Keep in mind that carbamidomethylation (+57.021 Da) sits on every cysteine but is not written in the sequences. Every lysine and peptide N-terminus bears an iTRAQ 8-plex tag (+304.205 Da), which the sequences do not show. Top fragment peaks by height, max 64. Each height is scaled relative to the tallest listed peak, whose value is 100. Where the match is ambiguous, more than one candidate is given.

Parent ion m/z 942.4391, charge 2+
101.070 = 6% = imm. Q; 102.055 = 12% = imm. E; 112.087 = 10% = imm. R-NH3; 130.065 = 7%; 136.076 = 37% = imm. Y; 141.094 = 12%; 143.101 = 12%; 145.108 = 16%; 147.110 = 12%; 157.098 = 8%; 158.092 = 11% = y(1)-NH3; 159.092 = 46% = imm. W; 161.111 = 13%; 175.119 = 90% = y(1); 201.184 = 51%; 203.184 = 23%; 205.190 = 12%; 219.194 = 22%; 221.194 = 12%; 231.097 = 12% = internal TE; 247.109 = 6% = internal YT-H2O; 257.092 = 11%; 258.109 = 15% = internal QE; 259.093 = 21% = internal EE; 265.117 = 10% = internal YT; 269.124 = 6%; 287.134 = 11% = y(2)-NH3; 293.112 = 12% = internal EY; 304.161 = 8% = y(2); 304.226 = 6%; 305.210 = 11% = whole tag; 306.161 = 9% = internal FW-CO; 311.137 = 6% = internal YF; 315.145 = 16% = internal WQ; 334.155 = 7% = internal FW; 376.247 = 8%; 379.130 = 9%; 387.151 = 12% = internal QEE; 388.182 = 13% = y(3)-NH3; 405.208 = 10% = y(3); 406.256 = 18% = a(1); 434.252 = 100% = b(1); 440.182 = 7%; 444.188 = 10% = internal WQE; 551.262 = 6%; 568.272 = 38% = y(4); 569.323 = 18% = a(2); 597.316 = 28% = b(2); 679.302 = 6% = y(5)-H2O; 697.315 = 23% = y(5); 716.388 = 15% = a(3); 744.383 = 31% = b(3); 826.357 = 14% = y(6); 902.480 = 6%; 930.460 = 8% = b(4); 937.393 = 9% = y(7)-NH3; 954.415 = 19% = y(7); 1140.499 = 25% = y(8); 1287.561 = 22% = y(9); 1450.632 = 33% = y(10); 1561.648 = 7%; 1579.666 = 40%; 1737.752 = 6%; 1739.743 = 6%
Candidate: EYFWQEEYTER
How sure: very strong, 99%
Next best: none in contention
Mods: only the fixed ones
Calculated monoisotopic mass: 1882.8680 Da
Matched intensity: 72%
Bonds covered: 10 of 10
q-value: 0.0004
Protein's organism: Phaeodactylum tricornutum
Observed mass: 1882.864 Da
Order not fixed by the main ion series: none

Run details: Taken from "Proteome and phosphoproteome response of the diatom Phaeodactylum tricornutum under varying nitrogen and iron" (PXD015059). Sample from Phaeodactylum tricornutum. The sample was digested using trypsin. Spectra from LTQ Orbitrap Velos.